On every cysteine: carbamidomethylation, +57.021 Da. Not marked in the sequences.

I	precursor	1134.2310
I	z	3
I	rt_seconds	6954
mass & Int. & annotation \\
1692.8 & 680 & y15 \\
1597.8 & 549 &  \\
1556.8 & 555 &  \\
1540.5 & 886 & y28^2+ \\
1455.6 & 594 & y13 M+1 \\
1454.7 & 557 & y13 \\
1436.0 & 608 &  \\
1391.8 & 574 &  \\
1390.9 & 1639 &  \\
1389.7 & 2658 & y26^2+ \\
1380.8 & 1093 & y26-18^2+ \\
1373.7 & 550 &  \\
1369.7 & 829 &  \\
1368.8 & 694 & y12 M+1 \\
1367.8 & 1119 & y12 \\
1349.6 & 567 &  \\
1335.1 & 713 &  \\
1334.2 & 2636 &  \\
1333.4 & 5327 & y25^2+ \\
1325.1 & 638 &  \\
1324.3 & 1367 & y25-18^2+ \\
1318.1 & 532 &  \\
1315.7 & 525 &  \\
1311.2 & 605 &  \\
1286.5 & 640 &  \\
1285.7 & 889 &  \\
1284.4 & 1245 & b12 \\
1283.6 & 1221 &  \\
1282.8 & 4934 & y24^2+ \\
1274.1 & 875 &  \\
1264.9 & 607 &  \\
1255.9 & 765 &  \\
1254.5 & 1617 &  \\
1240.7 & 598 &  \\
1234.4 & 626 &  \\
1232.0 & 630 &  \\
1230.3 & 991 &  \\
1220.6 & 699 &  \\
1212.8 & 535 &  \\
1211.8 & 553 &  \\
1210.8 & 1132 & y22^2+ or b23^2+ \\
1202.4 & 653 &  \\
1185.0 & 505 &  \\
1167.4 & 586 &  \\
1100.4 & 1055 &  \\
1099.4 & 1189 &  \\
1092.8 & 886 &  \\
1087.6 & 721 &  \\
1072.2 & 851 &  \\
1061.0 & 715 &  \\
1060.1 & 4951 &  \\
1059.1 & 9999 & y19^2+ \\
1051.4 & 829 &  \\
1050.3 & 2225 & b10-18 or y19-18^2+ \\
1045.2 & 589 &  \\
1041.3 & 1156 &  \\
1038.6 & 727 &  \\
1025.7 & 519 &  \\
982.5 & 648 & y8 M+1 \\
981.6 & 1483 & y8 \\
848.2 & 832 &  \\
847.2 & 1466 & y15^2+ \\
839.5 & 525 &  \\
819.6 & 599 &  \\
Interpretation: SSFDWLTGSSTDPLVDHTSPSSDSLLFAHK[+4.0251]R[+6.0201]
Confidence: 90%
Modifications: a SILAC label on K30 and a heavy SILAC label on R31
Molecular formula: C143[13C]6H220[2H]4N40O51
Theoretical neutral mass: 3399.6616 Da
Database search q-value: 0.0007
Protein: DNA-dependent protein kinase catalytic subunit (PRKDC, P78527)
Location: 2654-2684
Species: Homo sapiens

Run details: The material is from Homo sapiens. Digestion enzyme: trypsin. The mass spectrometer used was LTQ Orbitrap Velos, with CID as the fragmentation method. The fragment scans are low resolution (about ±0.5 m/z).